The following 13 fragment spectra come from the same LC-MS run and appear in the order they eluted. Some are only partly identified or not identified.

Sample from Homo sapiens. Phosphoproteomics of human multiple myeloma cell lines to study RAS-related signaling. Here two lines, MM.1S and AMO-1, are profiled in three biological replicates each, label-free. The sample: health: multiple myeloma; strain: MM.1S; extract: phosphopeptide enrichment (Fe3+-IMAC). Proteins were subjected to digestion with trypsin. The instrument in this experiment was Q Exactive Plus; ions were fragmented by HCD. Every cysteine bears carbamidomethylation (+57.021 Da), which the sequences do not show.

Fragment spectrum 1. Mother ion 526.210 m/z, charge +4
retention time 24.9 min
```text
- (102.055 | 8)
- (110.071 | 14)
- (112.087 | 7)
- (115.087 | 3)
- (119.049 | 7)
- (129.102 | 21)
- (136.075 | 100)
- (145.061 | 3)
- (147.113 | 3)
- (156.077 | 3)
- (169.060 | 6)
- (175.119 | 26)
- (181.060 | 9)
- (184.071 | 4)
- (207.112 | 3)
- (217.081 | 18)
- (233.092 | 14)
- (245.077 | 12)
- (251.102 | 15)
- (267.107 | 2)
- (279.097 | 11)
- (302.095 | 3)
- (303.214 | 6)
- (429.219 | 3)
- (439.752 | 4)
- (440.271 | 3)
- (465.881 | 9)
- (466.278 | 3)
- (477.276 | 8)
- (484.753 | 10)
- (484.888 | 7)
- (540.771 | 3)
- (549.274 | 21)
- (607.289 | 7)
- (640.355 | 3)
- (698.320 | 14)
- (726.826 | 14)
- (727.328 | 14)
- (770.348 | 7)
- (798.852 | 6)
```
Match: YDEGSGGS(ph)GDEGRDEAHKR (0.95)
Mods: phosphorylation on S8 | Chemical formula: C79H121N28O38P | Backbone bonds with an ion: 7 of 18
Interpreted peaks: 102.055 (E immonium) | 110.071 (H immonium) | 112.087 (R-NH3 immonium) | 136.075 (Y immonium) | 145.061 (internal GS) | 175.119 (y1) | 217.081 (internal DE-CO) | 245.077 (internal DE) | 251.102 (a2) | 279.097 (b2) | 302.095 (internal DEG) | 303.214 (y2) | 440.271 (y3) | 484.753 (y8²⁺) | 549.274 (y9²⁺) | 640.355 (y5) | 698.320 (y13-H3PO4²⁺) | 726.826 (y14-H3PO4²⁺) | 727.328 (y14-H3PO4²⁺ M+1) | 770.348 (y15-H3PO4²⁺) | 798.852 (y16-H3PO4²⁺)

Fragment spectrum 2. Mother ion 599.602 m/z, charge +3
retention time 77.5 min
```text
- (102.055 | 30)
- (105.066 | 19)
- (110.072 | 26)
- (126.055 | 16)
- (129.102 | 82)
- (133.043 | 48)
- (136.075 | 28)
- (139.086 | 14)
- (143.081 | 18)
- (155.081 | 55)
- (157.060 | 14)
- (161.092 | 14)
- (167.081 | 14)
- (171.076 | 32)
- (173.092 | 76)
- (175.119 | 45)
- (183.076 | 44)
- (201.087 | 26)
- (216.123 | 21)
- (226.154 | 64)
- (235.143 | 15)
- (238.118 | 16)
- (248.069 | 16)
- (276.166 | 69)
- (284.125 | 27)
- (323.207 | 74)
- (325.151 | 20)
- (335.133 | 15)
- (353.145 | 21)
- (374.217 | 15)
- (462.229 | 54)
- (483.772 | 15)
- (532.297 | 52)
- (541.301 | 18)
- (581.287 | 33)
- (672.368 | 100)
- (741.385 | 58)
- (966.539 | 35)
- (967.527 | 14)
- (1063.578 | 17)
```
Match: EATSSCPPKS(ph)PLGETR (0.99)
Mods: phosphorylation on S10 | Chemical formula: C70H118N21O30PS | Backbone bonds with an ion: 6 of 15
Interpreted peaks: 102.055 (a1) | 133.043 (C(cam) immonium) | 173.092 (a2) | 175.119 (y1) | 183.076 (b2-H2O) | 201.087 (b2) | 226.154 (internal PK) | 248.069 (internal SC) | 276.166 (y2) | 284.125 (b3-H2O) | 323.207 (internal PPK) | 462.229 (y4) | 483.772 (y9-H3PO4²⁺) | 532.297 (y10-H3PO4²⁺) | 581.287 (y10²⁺) | 672.368 (y6) | 741.385 (y7-H3PO4) | 966.539 (y9-H3PO4) | 1063.578 (y10-H3PO4)

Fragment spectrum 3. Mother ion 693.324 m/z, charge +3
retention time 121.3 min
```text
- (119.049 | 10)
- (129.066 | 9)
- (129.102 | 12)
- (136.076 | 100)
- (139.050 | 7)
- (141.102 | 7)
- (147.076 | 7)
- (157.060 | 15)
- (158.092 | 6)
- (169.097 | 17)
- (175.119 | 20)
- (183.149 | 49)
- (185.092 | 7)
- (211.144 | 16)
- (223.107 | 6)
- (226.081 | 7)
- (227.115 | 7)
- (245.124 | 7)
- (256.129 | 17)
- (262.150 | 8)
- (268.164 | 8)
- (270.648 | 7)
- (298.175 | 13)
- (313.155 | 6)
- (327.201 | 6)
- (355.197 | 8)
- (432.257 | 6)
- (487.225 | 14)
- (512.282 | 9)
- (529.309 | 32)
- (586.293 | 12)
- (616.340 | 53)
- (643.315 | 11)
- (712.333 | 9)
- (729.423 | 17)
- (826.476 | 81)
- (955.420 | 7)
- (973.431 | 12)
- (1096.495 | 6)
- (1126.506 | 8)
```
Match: SRS(ph)SSVGSSSSYPISPAVSR (0.25) or SRSSS(ph)VGSSSSYPISPAVSR (0.25) or SRSS(ph)SVGSSSSYPISPAVSR (0.25) or S(ph)RSSSVGSSSSYPISPAVSR (0.15)
Positional isomers that this scan does not fully resolve.
Interpreted peaks for the leading candidate: 136.076 (Y immonium) | 141.102 (internal PA-CO) | 158.092 (y1-NH3) | 169.097 (internal PA) | 175.119 (y1) | 183.149 (internal PI-CO) | 185.092 (internal SP) | 211.144 (internal PI) | 227.115 (b2-NH3) | 245.124 (y2-NH3) | 256.129 (internal SPA) | 262.150 (y2) | 268.164 (internal PAV) | 298.175 (internal PIS) | 355.197 (internal SPAV) | 432.257 (y4) | 487.225 (b5-H3PO4) | 512.282 (y5-NH3) | 529.309 (y5) | 586.293 (b6-H3PO4) | 616.340 (y6) | 643.315 (b7-H3PO4) | 729.423 (y7) | 826.476 (y8)

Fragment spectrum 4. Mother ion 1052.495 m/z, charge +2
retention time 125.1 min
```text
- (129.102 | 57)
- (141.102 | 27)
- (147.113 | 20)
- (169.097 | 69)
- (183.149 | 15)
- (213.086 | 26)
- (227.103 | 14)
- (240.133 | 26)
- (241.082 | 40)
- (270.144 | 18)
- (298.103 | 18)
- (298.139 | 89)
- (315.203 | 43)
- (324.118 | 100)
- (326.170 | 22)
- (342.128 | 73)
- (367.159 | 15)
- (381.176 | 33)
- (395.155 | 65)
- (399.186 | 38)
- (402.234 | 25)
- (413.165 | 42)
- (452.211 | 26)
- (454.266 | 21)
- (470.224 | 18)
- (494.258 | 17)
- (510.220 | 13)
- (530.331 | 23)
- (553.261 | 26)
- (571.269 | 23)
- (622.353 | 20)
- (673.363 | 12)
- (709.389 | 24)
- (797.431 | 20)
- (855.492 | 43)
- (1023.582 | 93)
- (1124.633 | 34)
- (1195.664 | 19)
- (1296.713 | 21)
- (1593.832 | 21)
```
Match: (ac)-S(ph)ETAPAETATPAPVEKSPAK (0.55) or (ac)-SET(ph)APAETATPAPVEKSPAK (0.40)
Positional isomers that this scan does not fully resolve.
Interpreted peaks for the leading candidate: 129.102 (y1-H2O) | 147.113 (y1) | 240.133 (internal APA) | 241.082 (b2-H3PO4) | 270.144 (internal TAP) | 298.139 (internal PAE) | 315.203 (y3) | 326.170 (internal PVE) | 342.128 (b3-H3PO4) | 399.186 (internal ETAP) | 402.234 (y4) | 413.165 (b4-H3PO4) | 454.266 (internal PVEK) | 470.224 (internal PAETA) | 494.258 (internal PAPVE) | 510.220 (b5-H3PO4) | 530.331 (y5) | 571.269 (internal PAETAT) | 622.353 (internal PAPVEK) | 797.431 (y16²⁺) | 855.492 (y8) | 1023.582 (y10) | 1124.633 (y11) | 1195.664 (y12) | 1296.713 (y13) | 1593.832 (y16)

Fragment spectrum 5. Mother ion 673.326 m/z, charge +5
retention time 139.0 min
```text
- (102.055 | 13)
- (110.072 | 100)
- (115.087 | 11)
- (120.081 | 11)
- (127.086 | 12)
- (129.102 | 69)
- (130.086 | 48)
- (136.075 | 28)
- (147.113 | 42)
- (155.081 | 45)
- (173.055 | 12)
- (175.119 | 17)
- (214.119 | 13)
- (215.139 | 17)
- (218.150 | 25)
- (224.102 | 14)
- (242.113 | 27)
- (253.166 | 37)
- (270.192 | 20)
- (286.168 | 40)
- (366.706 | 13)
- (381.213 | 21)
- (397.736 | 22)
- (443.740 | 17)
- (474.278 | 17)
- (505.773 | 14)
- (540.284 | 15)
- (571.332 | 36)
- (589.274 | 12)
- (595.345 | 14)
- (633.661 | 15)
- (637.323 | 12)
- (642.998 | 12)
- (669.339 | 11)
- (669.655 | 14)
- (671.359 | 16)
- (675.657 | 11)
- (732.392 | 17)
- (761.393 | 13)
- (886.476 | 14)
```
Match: LRPTRTS(ph)SES(ph)IYSRPGSSIPGSPGHTIYAK (0.15) or LRPTRTS(ph)SESIYSRPGSSIPGS(ph)PGHTIYAK (0.05) or LRPT(ph)RTSSES(ph)IYSRPGSSIPGSPGHTIYAK (0.05) or LRPTRTS(ph)SESIYSRPGSS(ph)IPGSPGHTIYAK (0.05)
Positional isomers that this scan does not fully resolve.
Interpreted peaks for the leading candidate: 102.055 (E immonium) | 110.072 (H immonium) | 127.086 (b2-NH3²⁺) | 129.102 (y1-H2O) | 130.086 (y1-NH3) | 136.075 (Y immonium) | 147.113 (y1) | 155.081 (internal PG) | 175.119 (b3-H2O²⁺) | 215.139 (internal TI) | 218.150 (y2) | 224.102 (internal PGS-H2O) | 242.113 (internal PGS) | 253.166 (b2-NH3) | 270.192 (b2) | 366.706 (y6²⁺) | 381.213 (y3) | 397.736 (b7-H3PO4²⁺) | 443.740 (y8²⁺) | 505.773 (b9-H3PO4²⁺) | 589.274 (b10-H3PO4²⁺) | 595.345 (y5) | 669.339 (internal PGHTIY) | 886.476 (y8)

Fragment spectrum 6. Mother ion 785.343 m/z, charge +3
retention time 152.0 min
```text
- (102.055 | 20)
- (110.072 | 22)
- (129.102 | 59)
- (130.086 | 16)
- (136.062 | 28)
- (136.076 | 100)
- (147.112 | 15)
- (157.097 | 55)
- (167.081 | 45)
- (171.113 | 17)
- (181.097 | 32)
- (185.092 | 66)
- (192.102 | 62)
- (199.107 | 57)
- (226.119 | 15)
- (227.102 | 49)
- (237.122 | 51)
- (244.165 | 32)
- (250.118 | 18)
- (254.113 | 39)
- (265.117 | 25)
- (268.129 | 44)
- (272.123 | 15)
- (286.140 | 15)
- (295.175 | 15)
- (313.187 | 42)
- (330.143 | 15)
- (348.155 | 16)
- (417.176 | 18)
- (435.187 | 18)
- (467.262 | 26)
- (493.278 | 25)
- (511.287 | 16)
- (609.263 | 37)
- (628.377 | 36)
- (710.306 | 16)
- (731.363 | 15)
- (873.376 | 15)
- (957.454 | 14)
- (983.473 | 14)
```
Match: YTPTSPSYSPSSPEYTPTS(ph)PK (0.90)
Mods: phosphorylation on S19 | Chemical formula: C102H149N22O40P | Backbone bonds with an ion: 6 of 20
Interpreted peaks: 102.055 (E immonium) | 129.102 (y1-H2O) | 130.086 (y1-NH3) | 136.076 (Y immonium) | 147.112 (y1) | 157.097 (y3-H3PO4²⁺) | 237.122 (a2) | 244.165 (y2) | 254.113 (internal SPS-H2O) | 265.117 (b2) | 268.129 (internal PTS-H2O) | 272.123 (internal SPS) | 286.140 (internal PTS) | 313.187 (y3-H3PO4) | 330.143 (internal PSY-H2O) | 348.155 (internal PSY) | 435.187 (internal SPSY) | 511.287 (y5-H3PO4) | 609.263 (y5) | 710.306 (y6) | 873.376 (y7)

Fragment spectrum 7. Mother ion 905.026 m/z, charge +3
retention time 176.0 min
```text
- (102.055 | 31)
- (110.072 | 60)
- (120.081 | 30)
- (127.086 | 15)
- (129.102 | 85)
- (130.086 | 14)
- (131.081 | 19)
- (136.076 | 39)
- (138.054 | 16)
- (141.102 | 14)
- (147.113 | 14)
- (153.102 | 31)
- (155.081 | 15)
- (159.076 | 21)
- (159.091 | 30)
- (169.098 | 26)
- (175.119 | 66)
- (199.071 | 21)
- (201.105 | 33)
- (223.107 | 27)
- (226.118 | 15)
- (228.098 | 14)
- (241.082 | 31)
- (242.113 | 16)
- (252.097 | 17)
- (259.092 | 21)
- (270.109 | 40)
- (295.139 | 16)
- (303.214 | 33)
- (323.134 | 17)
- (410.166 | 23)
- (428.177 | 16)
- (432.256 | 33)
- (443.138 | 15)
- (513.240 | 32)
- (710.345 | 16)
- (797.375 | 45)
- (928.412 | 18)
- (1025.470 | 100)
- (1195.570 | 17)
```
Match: (pyro)-QASASYDS(ph)EEEEEGLPMSYDEKR (0.65) or (pyro)-QASASY(ph)DSEEEEEGLPMSYDEKR (0.20)
Positional isomers that this scan does not fully resolve.
Interpreted peaks for the leading candidate: 102.055 (E immonium) | 131.081 (internal AS-CO) | 136.076 (Y immonium) | 155.081 (a2) | 159.076 (internal AS) | 175.119 (y1) | 241.082 (internal EE-H2O) | 242.113 (a3) | 252.097 (b3-H2O) | 259.092 (internal EE) | 270.109 (b3) | 303.214 (y2) | 323.134 (b4-H2O) | 410.166 (b5-H2O) | 428.177 (b5) | 432.256 (y3) | 513.240 (y8²⁺) | 710.345 (y5) | 797.375 (y6) | 928.412 (y7) | 1025.470 (y8) | 1195.570 (y10)

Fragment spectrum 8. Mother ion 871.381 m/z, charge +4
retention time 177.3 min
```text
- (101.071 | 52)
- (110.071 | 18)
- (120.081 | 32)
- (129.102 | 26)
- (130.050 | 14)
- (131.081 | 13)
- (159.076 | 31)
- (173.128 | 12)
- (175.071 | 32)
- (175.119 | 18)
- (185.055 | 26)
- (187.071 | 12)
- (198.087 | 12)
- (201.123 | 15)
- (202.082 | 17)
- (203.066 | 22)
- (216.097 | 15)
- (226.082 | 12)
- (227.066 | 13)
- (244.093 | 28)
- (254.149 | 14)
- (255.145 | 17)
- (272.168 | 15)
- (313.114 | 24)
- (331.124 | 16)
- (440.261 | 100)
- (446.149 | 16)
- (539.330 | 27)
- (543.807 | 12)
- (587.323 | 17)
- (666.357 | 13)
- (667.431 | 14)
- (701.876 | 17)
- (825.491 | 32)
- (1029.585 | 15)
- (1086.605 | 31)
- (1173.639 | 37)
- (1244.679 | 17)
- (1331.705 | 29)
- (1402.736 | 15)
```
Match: DSQDAS(ph)AEQSDHDDEVASLASASGGFGTKVPAPR (0.35) or DSQDASAEQS(ph)DHDDEVASLASASGGFGTKVPAPR (0.35) or DSQDASAEQSDHDDEVAS(ph)LASASGGFGTKVPAPR (0.20)
Positional isomers that this scan does not fully resolve.
Interpreted peaks for the leading candidate: 101.071 (Q immonium) | 110.071 (H immonium) | 120.081 (F immonium) | 131.081 (internal AS-CO) | 159.076 (internal AS) | 173.128 (internal SL-CO) | 175.071 (a2) | 175.119 (y1) | 185.055 (b2-H2O) | 187.071 (internal DA) | 198.087 (internal SQ-H2O) | 201.123 (internal SL) | 202.082 (internal SGG) | 203.066 (b2) | 216.097 (internal SQ) | 244.093 (internal QD) | 255.145 (y2-NH3) | 272.168 (y2) | 313.114 (b3-H2O) | 331.124 (b3) | 440.261 (y4) | 446.149 (b4) | 539.330 (y5) | 543.807 (y11²⁺) | 587.323 (y12²⁺) | 666.357 (y14²⁺) | 667.431 (y6) | 701.876 (y15²⁺) | 825.491 (y8) | 1029.585 (y10) | 1086.605 (y11) | 1173.639 (y12) | 1244.679 (y13) | 1331.705 (y14) | 1402.736 (y15)

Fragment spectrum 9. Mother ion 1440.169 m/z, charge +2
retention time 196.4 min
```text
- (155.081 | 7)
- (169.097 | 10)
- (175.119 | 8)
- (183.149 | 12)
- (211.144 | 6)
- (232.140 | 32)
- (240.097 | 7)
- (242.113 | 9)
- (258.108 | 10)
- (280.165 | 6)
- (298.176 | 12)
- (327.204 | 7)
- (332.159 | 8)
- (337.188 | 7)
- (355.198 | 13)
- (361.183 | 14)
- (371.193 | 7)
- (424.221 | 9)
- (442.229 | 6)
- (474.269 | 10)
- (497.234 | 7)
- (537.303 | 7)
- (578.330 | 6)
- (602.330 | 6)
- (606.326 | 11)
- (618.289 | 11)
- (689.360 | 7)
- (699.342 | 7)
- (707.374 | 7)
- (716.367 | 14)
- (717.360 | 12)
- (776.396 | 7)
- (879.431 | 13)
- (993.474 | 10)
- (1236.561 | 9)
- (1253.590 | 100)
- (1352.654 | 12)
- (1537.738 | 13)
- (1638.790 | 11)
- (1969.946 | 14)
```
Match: TSSISGPLS(ph)PAYTGQVPYNYNQLEGR (0.50) or TSS(ph)ISGPLSPAYTGQVPYNYNQLEGR (0.15) or TSSIS(ph)GPLSPAYTGQVPYNYNQLEGR (0.15) or TS(ph)SISGPLSPAYTGQVPYNYNQLEGR (0.10)
Positional isomers that this scan does not fully resolve.
Interpreted peaks for the leading candidate: 155.081 (internal GP) | 169.097 (internal PA) | 175.119 (y1) | 183.149 (internal PL-CO) | 211.144 (internal PL) | 232.140 (y2) | 242.113 (internal SGP) | 258.108 (b3-H2O) | 332.159 (internal PAY) | 355.198 (internal ISGP) | 361.183 (y3) | 371.193 (b4-H2O) | 474.269 (y4) | 602.330 (y5) | 618.289 (internal PAYTGQ) | 699.342 (y6-NH3) | 716.367 (y6) | 879.431 (y7) | 993.474 (y8) | 1236.561 (y10-NH3) | 1253.590 (y10) | 1352.654 (y11) | 1537.738 (y13) | 1638.790 (y14) | 1969.946 (y17)

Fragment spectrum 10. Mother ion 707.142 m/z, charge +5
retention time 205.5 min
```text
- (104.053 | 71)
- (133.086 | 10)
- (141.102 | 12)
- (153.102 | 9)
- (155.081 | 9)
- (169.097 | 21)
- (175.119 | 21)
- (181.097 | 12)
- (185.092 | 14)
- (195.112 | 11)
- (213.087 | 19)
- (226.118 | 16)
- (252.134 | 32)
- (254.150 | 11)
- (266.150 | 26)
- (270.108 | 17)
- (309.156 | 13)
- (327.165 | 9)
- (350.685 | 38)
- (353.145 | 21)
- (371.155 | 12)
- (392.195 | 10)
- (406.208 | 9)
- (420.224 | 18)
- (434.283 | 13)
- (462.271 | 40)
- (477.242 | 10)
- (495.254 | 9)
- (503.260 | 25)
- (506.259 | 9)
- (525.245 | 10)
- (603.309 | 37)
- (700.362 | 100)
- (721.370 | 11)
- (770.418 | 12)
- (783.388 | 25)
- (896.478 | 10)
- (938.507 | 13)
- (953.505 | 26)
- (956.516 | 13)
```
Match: GAMPPAPVPAGTPAPPGPATMMPDGTLGLT(ph)PPTTER (0.90)
Mods: phosphorylation on T30 | Chemical formula: C151H244N39O50PS3 | Backbone bonds with an ion: 6 of 35
Interpreted peaks: 104.053 (M immonium) | 141.102 (internal PA-CO) | 155.081 (internal PG) | 169.097 (internal PA) | 175.119 (y1) | 185.092 (internal PD-CO) | 195.112 (internal PP) | 213.087 (internal PD) | 226.118 (internal PAG) | 252.134 (internal PPG) | 266.150 (internal PPA) | 270.108 (internal PDG) | 327.165 (internal PAGT) | 350.685 (y6²⁺) | 371.155 (internal PDGT) | 420.224 (internal PAPPG) | 462.271 (internal PPAPV) | 495.254 (internal PAGTPA) | 506.259 (y4) | 525.245 (b6) | 603.309 (y5) | 700.362 (y6) | 721.370 (b8) | 896.478 (y8-H3PO4) | 953.505 (y9-H3PO4)

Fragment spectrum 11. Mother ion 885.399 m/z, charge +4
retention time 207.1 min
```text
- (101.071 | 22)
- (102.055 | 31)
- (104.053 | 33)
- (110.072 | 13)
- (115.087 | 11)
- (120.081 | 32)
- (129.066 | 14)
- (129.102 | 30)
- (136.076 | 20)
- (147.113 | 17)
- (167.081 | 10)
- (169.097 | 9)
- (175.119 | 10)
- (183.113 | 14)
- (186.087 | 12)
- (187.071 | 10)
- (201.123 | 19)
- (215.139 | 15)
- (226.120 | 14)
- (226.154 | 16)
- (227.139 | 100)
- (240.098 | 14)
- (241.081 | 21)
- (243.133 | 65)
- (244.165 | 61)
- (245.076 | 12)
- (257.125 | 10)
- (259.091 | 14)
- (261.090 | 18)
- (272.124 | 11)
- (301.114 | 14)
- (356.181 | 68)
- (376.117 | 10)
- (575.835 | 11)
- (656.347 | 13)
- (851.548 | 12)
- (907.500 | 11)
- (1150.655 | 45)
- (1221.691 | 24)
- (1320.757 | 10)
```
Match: (ac)-ALEVGDMEDGQLS(ph)DSDSDMTVAPSDRPLQLPK (0.30) or (ac)-ALEVGDMEDGQLSDS(ph)DSDMTVAPSDRPLQLPK (0.30) or (ac)-ALEVGDMEDGQLSDSDS(ph)DMTVAPSDRPLQLPK (0.20) or (ac)-ALEVGDMEDGQLSDSDSDMT(ph)VAPSDRPLQLPK (0.05)
Positional isomers that this scan does not fully resolve.
Interpreted peaks for the leading candidate: 101.071 (Q immonium) | 102.055 (E immonium) | 104.053 (M immonium) | 129.102 (y1-H2O) | 147.113 (y1) | 169.097 (internal AP) | 183.113 (internal TV-H2O) | 186.087 (internal GQ) | 201.123 (internal TV) | 215.139 (internal LE-CO) | 226.154 (y2-H2O) | 227.139 (b2) | 243.133 (internal LE) | 244.165 (y2) | 245.076 (internal ED) | 261.090 (internal ME) | 272.124 (internal VGD) | 301.114 (internal DGQ) | 356.181 (b3) | 376.117 (internal DME) | 575.835 (y10²⁺) | 851.548 (y7) | 1150.655 (y10) | 1221.691 (y11) | 1320.757 (y12)

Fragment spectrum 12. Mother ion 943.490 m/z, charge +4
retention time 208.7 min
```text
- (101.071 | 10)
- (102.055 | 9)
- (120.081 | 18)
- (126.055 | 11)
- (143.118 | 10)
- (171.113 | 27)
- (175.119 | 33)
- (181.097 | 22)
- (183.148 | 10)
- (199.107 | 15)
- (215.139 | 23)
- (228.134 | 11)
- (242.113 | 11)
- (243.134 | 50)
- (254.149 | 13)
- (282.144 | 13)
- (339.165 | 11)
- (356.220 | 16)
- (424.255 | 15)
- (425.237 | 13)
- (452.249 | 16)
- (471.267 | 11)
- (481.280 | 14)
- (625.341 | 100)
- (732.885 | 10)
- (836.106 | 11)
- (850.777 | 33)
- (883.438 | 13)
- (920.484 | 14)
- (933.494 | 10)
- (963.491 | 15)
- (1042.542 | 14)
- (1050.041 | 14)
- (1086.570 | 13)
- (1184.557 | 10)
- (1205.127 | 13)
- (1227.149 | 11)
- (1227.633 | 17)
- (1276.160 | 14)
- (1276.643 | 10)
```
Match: LELASLGLGAPTPPSGLSQGPTSWLRPPPTS(ph)PGPQAR (0.80) or LELASLGLGAPTPPSGLSQGPTSWLRPPPT(ph)SPGPQAR (0.10)
Positional isomers that this scan does not fully resolve.
Interpreted peaks for the leading candidate: 101.071 (Q immonium) | 102.055 (E immonium) | 143.118 (internal LG-CO) | 171.113 (internal LG) | 175.119 (y1) | 181.097 (internal PT-H2O) | 199.107 (internal PT) | 215.139 (a2) | 228.134 (internal GLG) | 242.113 (internal PSG) | 243.134 (b2) | 282.144 (internal PPS) | 339.165 (internal PPSG) | 356.220 (b3) | 452.249 (internal PPSGL) | 471.267 (y4) | 625.341 (y6) | 883.438 (y25³⁺) | 1050.041 (y20-H3PO4²⁺) | 1184.557 (y11)

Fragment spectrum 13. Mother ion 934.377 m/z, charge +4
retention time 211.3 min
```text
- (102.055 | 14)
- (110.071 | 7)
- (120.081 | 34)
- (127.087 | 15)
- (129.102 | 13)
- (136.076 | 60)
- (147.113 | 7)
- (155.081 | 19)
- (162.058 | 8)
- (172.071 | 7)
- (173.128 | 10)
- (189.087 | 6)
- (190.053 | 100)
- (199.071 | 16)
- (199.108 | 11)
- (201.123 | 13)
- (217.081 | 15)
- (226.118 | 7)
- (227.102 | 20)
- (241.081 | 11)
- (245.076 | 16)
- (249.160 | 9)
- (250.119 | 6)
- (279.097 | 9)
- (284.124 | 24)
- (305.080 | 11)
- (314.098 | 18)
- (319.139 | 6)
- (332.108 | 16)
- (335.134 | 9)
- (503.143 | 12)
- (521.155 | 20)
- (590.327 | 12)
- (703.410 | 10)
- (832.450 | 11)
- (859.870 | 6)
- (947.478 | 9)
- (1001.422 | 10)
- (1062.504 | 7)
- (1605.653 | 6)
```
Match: (ac)-M(ox)DTDLYDEFGNYIGPELDS(ph)DEDDDELGRETK (0.90)
Mods: acetylation on the N-terminus, oxidation on M1 and phosphorylation on S19 | Chemical formula: C153H225N36O69PS | Backbone bonds with an ion: 9 of 30
Interpreted peaks: 102.055 (E immonium) | 120.081 (F immonium) | 127.087 (internal GP-CO) | 129.102 (y1-H2O) | 136.076 (Y immonium) | 147.113 (y1) | 155.081 (internal GP) | 162.058 (a1) | 172.071 (internal GN) | 189.087 (internal DT-CO) | 190.053 (b1) | 199.071 (internal DT-H2O) | 199.108 (internal PE-CO) | 217.081 (internal DT) | 227.102 (internal PE) | 241.081 (b2-CH4SO) | 245.076 (internal DE) | 279.097 (internal YD) | 284.124 (internal GPE) | 305.080 (b2) | 314.098 (internal DTD-H2O) | 319.139 (internal FGN) | 332.108 (internal DTD) | 335.134 (internal GNY) | 503.143 (b4-H2O) | 521.155 (b4) | 590.327 (y5) | 703.410 (y6) | 832.450 (y7) | 859.870 (y15-H3PO4²⁺) | 947.478 (y8) | 1001.422 (y18-H3PO4²⁺) | 1062.504 (y9) | 1605.653 (y14-H3PO4)